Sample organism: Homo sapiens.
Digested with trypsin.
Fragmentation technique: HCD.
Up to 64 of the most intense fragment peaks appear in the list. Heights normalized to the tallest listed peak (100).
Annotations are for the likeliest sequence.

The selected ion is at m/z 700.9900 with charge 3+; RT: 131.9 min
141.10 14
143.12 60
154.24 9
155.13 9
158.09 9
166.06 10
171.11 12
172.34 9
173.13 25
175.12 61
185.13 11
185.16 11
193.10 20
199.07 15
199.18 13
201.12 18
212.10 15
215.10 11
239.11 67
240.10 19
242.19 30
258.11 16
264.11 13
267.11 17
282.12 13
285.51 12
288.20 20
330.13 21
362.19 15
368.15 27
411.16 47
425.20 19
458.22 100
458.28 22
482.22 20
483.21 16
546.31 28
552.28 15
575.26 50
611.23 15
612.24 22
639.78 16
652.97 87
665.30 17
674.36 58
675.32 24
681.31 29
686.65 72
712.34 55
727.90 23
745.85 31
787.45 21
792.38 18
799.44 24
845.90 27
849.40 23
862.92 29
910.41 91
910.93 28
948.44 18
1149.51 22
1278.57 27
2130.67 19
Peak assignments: y1-17 = 158.09; y1 = 175.12; b2-18 = 264.11; b2 = 282.12; y2 = 288.20; int(EAE) = 330.13; b3 = 411.16; y6(2+) = 425.20; y7(2+) = 482.22; y9(2+) = 575.26; y10(2+) = 639.78; y16(3+) = 652.97; y5 = 712.34; y12(2+) = 745.85; y14(2+) = 845.90; y6 = 849.40; y15(2+) = 910.41; y9 = 1149.51; y10 = 1278.57
Proposed sequence: (carb)-THEAEIVEGENHTYC(cam)IR (prob. 0.90)
Elemental formula: C87H133N27O32S | Theoretical neutral mass: 2099.9331 Da | Error: +7.2 ppm | Intensity explained: 38% | Bond coverage: 11 of 16 | Residues the ladder does not order: A4-E5, I6-V7, G9-E10, T13-C15